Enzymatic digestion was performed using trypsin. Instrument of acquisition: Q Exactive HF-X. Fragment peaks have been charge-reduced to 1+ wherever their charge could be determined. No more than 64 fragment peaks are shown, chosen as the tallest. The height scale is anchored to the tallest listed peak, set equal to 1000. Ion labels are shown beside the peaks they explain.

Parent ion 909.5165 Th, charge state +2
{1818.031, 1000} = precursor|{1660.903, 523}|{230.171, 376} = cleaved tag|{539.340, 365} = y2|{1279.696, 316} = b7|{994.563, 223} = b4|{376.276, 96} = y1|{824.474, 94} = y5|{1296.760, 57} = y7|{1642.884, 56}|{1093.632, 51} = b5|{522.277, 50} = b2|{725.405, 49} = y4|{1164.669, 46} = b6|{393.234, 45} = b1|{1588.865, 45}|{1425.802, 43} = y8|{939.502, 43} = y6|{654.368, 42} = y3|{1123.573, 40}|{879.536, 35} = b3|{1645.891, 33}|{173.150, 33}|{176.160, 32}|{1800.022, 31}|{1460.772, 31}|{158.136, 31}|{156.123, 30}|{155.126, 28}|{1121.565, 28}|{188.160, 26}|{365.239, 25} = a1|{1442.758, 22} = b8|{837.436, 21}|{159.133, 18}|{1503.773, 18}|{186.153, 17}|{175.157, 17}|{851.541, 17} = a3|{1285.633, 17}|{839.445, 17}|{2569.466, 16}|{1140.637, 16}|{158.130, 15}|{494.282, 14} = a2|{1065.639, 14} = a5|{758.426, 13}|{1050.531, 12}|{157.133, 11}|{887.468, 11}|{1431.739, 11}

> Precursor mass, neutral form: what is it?
The neutral mass is 1817.018 Da, from (m/z − 1.00728) × 2.

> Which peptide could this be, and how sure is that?
[TMT6plex]-YEK[TMT6plex]DVADYK[TMT6plex]
Conf.: 99%
Lower-ranked matches: -

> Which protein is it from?
High mobility group protein B3 (HMGB3, O15347), residues 153 to 161.

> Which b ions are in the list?
b1, b2, b3, b4, b5, b6, b7 and b8.